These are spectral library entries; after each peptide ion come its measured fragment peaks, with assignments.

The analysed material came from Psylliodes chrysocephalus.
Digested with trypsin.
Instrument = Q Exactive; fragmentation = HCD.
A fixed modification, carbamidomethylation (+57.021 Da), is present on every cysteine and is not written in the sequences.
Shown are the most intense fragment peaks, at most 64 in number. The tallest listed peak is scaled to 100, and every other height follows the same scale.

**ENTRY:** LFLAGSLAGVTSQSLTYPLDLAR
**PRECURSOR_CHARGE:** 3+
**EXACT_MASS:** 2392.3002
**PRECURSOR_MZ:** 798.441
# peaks
add_peak(684.405, 100)[y6] add_peak(948.514, 62)[y8] add_peak(847.467, 46)[y7] add_peak(261.160, 46)[b2] add_peak(233.165, 28)[a2]
add_peak(1148.631, 23)[y10] add_peak(342.706, 18)[y6²⁺] add_peak(374.245, 17)[b3] add_peak(359.240, 16)[y3] add_peak(1061.601, 16)[y9]
add_peak(812.460, 16)[b9-H2O] add_peak(848.482, 15) add_peak(331.198, 14) add_peak(699.373, 12) add_peak(204.087, 10)
add_peak(929.531, 9) add_peak(216.098, 9)[SQ internal] add_peak(322.189, 9) add_peak(175.119, 9)[y1] add_peak(830.476, 9)[b9]
add_peak(1283.586, 8) add_peak(925.540, 7) add_peak(173.129, 7)[SL-CO internal] add_peak(961.472, 7) add_peak(1139.623, 7)
add_peak(263.138, 7) add_peak(930.519, 6) add_peak(813.449, 6) add_peak(895.416, 6) add_peak(1053.524, 6)
add_peak(794.364, 6) add_peak(424.241, 6)[y7²⁺] add_peak(311.171, 6)[QSL-H2O internal] add_peak(889.446, 6) add_peak(187.144, 6)[LT-CO internal]
add_peak(1052.517, 6) add_peak(1464.744, 6) add_peak(313.149, 6) add_peak(215.138, 6)[LT internal] add_peak(284.160, 6)
add_peak(339.166, 6) add_peak(1089.038, 6) add_peak(326.171, 6)[PLD internal] add_peak(773.450, 5)[b8] add_peak(237.123, 5)
add_peak(589.333, 5)[b6] add_peak(474.264, 5)[y4] add_peak(226.119, 5) add_peak(332.196, 5)[FLA internal] add_peak(587.351, 5)[y5]
add_peak(201.123, 5)[SL internal] add_peak(1058.473, 5) add_peak(329.182, 5)[QSL internal] add_peak(755.438, 5)[b8-H2O] add_peak(911.525, 5)
add_peak(571.322, 5)[b6-H2O] add_peak(941.473, 5) add_peak(715.390, 5) add_peak(976.451, 5) add_peak(169.133, 5)
add_peak(489.237, 5)[YPLD internal] add_peak(599.303, 5) add_peak(648.277, 4) add_peak(600.297, 4)
//
Confidence: 99%

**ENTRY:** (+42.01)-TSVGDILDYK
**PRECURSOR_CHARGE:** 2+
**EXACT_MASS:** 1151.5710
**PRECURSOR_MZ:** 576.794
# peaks
add_peak(86.097, 100)[imm. L/I] add_peak(120.081, 91) add_peak(823.420, 73)[y7] add_peak(263.139, 70) add_peak(159.113, 53)
add_peak(227.176, 50) add_peak(213.087, 37)[b2-H2O] add_peak(310.176, 36)[y2] add_peak(136.076, 32)[imm. Y] add_peak(261.159, 31)
add_peak(548.358, 30) add_peak(649.404, 30) add_peak(175.119, 27) add_peak(199.180, 25) add_peak(369.139, 25)
add_peak(147.112, 24)[y1] add_peak(980.554, 23) add_peak(883.504, 22) add_peak(129.102, 22)[y1-H2O] add_peak(425.203, 22)[y3]
add_peak(233.165, 21) add_peak(84.045, 20) add_peak(340.260, 20) add_peak(101.071, 19) add_peak(796.472, 19)
add_peak(258.109, 18) add_peak(241.082, 18) add_peak(201.124, 17) add_peak(157.097, 17) add_peak(195.076, 17)
add_peak(187.107, 16) add_peak(266.149, 16) add_peak(401.288, 15) add_peak(185.092, 15) add_peak(490.782, 15)
add_peak(357.250, 14) add_peak(237.123, 14) add_peak(288.202, 13) add_peak(246.125, 13) add_peak(133.043, 13)
add_peak(312.155, 13)[b3-H2O] add_peak(538.286, 12)[y4] add_peak(185.165, 11) add_peak(231.096, 11)[b2] add_peak(167.081, 11)
add_peak(284.161, 10) add_peak(286.137, 10)[GDI internal] add_peak(651.370, 10)[y5] add_peak(169.097, 9) add_peak(102.055, 9)
add_peak(130.065, 9) add_peak(939.567, 9) add_peak(84.081, 9)[imm. K-NH3] add_peak(922.482, 8)[y8] add_peak(498.180, 8)
add_peak(130.086, 8)[y1-NH3] add_peak(343.120, 8) add_peak(554.340, 8) add_peak(766.387, 8)[y6] add_peak(129.066, 8)
add_peak(110.071, 8) add_peak(221.128, 8) add_peak(350.207, 8) add_peak(159.091, 8)
//
Confidence: 99%

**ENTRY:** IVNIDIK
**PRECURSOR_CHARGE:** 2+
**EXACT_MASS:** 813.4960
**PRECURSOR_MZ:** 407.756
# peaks
add_peak(86.097, 100)[imm. L/I] add_peak(185.165, 33)[a2] add_peak(70.066, 33) add_peak(244.165, 32) add_peak(147.113, 22)[y1]
add_peak(187.144, 21) add_peak(136.076, 21) add_peak(102.055, 18) add_peak(129.102, 17)[y1-H2O] add_peak(84.081, 14)[imm. K-NH3]
add_peak(260.197, 13)[y2] add_peak(120.081, 13) add_peak(602.350, 11)[y5] add_peak(84.045, 10) add_peak(72.081, 10)[imm. V]
add_peak(357.249, 10) add_peak(199.180, 8) add_peak(213.160, 8)[b2] add_peak(130.087, 8)[y1-NH3] add_peak(215.139, 7)
add_peak(233.165, 7) add_peak(343.161, 6)[NID internal] add_peak(143.118, 6) add_peak(175.119, 6) add_peak(183.150, 6)
add_peak(601.367, 6) add_peak(701.421, 6)[y6] add_peak(226.155, 5) add_peak(228.134, 5) add_peak(157.133, 5)
add_peak(375.224, 4)[y3] add_peak(717.415, 4) add_peak(185.092, 4) add_peak(130.050, 4) add_peak(185.128, 4)
add_peak(553.283, 4) add_peak(211.144, 4) add_peak(387.189, 4) add_peak(200.139, 4) add_peak(472.325, 3)
add_peak(347.165, 3) add_peak(294.179, 3) add_peak(157.098, 3) add_peak(310.176, 3)[b3-NH3] add_peak(470.334, 3)
add_peak(541.376, 3) add_peak(197.129, 3) add_peak(550.249, 3) add_peak(261.160, 3) add_peak(101.108, 3)[imm. K]
add_peak(258.144, 3) add_peak(240.134, 3) add_peak(359.241, 3) add_peak(101.071, 3) add_peak(69.070, 3)
add_peak(159.092, 3) add_peak(460.251, 2) add_peak(517.298, 2) add_peak(369.177, 2) add_peak(605.324, 2)
add_peak(173.128, 2) add_peak(218.150, 2) add_peak(227.175, 2) add_peak(552.273, 2)
//
Confidence: 85%

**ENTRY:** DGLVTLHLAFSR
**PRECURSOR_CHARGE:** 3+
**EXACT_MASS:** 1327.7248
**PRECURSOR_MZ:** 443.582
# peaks
add_peak(201.123, 100) add_peak(657.324, 46) add_peak(120.081, 25)[imm. F] add_peak(510.256, 21) add_peak(294.181, 19)
add_peak(286.669, 16) add_peak(572.331, 16) add_peak(229.118, 16) add_peak(365.703, 14)[y6²⁺] add_peak(129.102, 13)
add_peak(671.398, 12) add_peak(147.113, 11) add_peak(185.165, 10) add_peak(392.744, 8) add_peak(110.072, 8)[imm. H]
add_peak(784.482, 8) add_peak(183.113, 8) add_peak(593.339, 8)[y5] add_peak(364.149, 8) add_peak(207.112, 7)
add_peak(336.203, 7) add_peak(435.272, 7) add_peak(199.180, 7) add_peak(522.306, 7)[y9²⁺] add_peak(230.077, 7)
add_peak(322.186, 6) add_peak(480.255, 6)[y4] add_peak(175.119, 6)[y1] add_peak(472.769, 6)[y8²⁺] add_peak(130.087, 5)
add_peak(674.398, 5) add_peak(346.138, 5) add_peak(301.151, 5) add_peak(235.108, 5) add_peak(730.401, 5)[y6]
add_peak(414.233, 5) add_peak(101.071, 5) add_peak(200.139, 4) add_peak(173.129, 4) add_peak(136.076, 4)
add_peak(256.129, 4) add_peak(405.212, 4) add_peak(127.050, 4) add_peak(381.223, 4) add_peak(141.102, 4)
add_peak(143.118, 4) add_peak(228.133, 3) add_peak(286.140, 3)[b3] add_peak(422.245, 3)[y7²⁺] add_peak(233.164, 3)
add_peak(238.118, 3) add_peak(145.061, 3)[a2] add_peak(396.222, 3) add_peak(423.223, 3) add_peak(329.164, 3)
add_peak(187.144, 3) add_peak(283.141, 3) add_peak(244.165, 3) add_peak(794.459, 3) add_peak(251.148, 3)
add_peak(449.288, 3) add_peak(343.159, 3) add_peak(223.154, 3) add_peak(227.175, 3)
//
Confidence: 98%